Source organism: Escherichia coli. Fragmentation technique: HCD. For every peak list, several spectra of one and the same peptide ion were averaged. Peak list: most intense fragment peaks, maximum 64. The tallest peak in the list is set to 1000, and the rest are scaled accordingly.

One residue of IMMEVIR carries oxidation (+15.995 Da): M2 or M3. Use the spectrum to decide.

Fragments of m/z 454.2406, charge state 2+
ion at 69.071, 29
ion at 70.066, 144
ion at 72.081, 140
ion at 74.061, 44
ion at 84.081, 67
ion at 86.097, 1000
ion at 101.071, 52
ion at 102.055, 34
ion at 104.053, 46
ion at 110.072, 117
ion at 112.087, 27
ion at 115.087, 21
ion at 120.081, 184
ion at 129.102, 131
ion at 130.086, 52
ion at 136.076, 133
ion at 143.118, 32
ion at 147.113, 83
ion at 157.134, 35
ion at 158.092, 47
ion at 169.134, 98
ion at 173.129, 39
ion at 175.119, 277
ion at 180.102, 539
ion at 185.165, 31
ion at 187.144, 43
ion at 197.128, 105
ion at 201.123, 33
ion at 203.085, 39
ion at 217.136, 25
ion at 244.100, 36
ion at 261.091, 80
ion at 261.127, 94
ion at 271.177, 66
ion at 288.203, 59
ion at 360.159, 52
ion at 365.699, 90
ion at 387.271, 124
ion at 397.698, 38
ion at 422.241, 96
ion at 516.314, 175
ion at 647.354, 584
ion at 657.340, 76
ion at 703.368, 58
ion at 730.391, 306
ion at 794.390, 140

The peptide is IM[+15.9949]MEVIR, with the modification on M2. The assignment to M2 agrees with b2 at 261.127 and y5 at 647.354, while the assignment to M3 does not.

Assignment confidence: confident, 99%
Explained peaks: y1 175.119; y2 288.203; y3 387.271; y4 516.314; y5 647.354; y6 794.390; y6²⁺ 397.698; b2 261.127; y1-NH3 158.092; y2-NH3 271.177; y6-CH4SO 730.391; y6-CH4SO²⁺ 365.699; b2-CH4SO 197.128; precursor-CH4SO²⁺ 422.241; int. ME 261.091; int. MEV 360.159; imm. V 72.081; imm. L/I 86.097; imm. E 102.055; imm. M 104.053; imm. R-NH3 112.087